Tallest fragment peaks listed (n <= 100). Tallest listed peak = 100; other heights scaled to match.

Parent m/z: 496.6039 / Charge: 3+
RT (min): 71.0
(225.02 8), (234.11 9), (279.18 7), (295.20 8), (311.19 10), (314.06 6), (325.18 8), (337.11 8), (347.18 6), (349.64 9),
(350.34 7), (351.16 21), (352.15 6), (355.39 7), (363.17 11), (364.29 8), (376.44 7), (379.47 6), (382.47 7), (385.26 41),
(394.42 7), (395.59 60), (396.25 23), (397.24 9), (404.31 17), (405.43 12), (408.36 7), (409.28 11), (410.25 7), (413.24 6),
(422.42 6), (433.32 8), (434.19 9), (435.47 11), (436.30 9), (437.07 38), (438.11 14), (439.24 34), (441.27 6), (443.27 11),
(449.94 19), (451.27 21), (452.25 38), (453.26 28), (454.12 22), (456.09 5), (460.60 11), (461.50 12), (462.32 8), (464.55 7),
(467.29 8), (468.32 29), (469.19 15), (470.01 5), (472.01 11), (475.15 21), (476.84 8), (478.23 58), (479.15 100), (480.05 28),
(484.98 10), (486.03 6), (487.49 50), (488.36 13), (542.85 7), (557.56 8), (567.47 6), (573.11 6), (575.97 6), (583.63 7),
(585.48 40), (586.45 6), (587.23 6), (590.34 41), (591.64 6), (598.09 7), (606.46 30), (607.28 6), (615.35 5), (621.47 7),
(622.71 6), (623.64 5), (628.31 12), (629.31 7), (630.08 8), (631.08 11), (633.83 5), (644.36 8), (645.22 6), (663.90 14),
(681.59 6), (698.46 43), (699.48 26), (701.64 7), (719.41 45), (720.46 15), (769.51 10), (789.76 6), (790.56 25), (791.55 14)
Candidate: TELVAAIAEDAGLSK (confidence 99%)
Mods: none; Elemental formula: C64H110N16O24; Monoisotopic mass: 1486.7879 Da; Precursor mass error: +1.3 ppm; Bond coverage: 8 of 14; Source protein: DNA-binding protein HU-beta (SAMN02745229_02834, A0A1M5ZYJ4); Residues: 4-18; Organism: Butyrivibrio fibrisolvens; Stretches of unproven order: T1-V4, D10-A11, S14-K15
Ion assignments: [(234.11, "y2+"), (347.18, "y3+"), (385.26, "b8++"), (395.59, "y8++"), (404.31, "y4+"), (443.27, "b4+"), (449.94, "b9++"), (452.25, "y9++"), (585.48, "b6+"), (586.45, "b6+ M+1"), (590.34, "y6+"), (698.46, "b7+"), (719.41, "y7+"), (720.46, "y7+ M+1"), (769.51, "b8+")]

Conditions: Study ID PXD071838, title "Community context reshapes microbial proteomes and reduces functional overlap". Cleavage enzyme: trypsin. Fragmentation method: CID. Fragment tolerance: 0.5 m/z.